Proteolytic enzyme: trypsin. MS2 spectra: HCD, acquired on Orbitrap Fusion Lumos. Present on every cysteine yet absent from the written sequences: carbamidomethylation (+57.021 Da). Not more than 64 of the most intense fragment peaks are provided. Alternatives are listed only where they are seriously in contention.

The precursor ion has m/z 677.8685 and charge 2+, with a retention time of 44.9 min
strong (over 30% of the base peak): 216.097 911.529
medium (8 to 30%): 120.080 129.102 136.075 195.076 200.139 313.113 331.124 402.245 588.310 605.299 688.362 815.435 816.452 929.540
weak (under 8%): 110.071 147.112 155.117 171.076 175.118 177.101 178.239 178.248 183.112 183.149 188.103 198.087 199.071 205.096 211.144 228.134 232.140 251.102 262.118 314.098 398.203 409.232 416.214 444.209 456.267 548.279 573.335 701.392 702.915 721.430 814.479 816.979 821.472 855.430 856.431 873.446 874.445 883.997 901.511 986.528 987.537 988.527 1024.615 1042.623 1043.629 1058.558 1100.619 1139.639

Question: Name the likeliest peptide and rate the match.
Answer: NTDIPLIADGGLR, 99%

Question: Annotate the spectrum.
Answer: 175.118 -> y1, 183.149 -> internal IP-CO, 188.103 -> a2, 198.087 -> b2-H2O, 199.071 -> b2-NH3, 211.144 -> internal IP, 216.097 -> b2, 228.134 -> internal GGL, 313.113 -> b3-H2O, 314.098 -> b3-NH3, 331.124 -> b3, 402.245 -> y4, 416.214 -> a4, 444.209 -> b4, 456.267 -> y9++, 588.310 -> y6, 701.392 -> y7, 814.479 -> y8, 911.529 -> y9, 1024.615 -> y10, 1139.639 -> y11

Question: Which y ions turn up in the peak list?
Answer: y1, y4, y6, y7, y8, y9, y10 and y11.

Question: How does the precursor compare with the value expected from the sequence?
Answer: The error is -2.1 ppm, given a calculated m/z of 677.8699.

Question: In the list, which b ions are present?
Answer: b2, b3 and b4.